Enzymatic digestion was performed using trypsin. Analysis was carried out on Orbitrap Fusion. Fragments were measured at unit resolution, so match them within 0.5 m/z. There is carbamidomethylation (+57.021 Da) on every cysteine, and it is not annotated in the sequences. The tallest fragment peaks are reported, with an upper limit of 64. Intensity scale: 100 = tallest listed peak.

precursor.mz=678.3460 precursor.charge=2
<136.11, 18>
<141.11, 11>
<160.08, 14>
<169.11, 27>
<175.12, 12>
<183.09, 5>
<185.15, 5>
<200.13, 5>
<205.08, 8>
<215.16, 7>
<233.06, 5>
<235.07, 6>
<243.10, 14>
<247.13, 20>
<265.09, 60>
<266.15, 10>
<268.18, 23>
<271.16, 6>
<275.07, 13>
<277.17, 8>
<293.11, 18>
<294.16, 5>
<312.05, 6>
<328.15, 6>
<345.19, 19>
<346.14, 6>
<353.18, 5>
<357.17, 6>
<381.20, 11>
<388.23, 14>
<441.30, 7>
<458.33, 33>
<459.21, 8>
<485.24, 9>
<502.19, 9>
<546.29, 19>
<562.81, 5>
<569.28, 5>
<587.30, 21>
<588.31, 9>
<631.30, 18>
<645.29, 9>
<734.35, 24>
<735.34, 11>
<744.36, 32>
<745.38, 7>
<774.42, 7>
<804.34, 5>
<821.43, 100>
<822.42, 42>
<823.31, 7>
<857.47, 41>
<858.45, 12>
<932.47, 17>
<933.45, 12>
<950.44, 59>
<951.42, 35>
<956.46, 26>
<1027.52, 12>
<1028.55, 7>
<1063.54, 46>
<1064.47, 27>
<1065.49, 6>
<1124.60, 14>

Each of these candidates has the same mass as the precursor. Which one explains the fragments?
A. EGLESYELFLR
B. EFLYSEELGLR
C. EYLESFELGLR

Chosen: C (EYLESFELGLR).

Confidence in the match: 0.99
Assignments:
y7+	821.43
a2+	265.09
y8+	950.44
y9+	1063.54
y7+ isotope	822.42
y8+ isotope	951.42
y4+	458.33
y9+ isotope	1064.47
y6+	734.35
y5+	587.30
y3+	345.19
b2+	293.11
imm. Y	136.11
y8-H2O+	932.47
b3-H2O+	388.23
b2-H2O+	275.07
y1+	175.12
y6+ isotope	735.34
y5+ isotope	588.31
y4+ isotope	459.21
y4-NH3+	441.30
y2-NH3+	271.16
y3-NH3+	328.15
y5-H2O+	569.28
y7-NH3+	804.34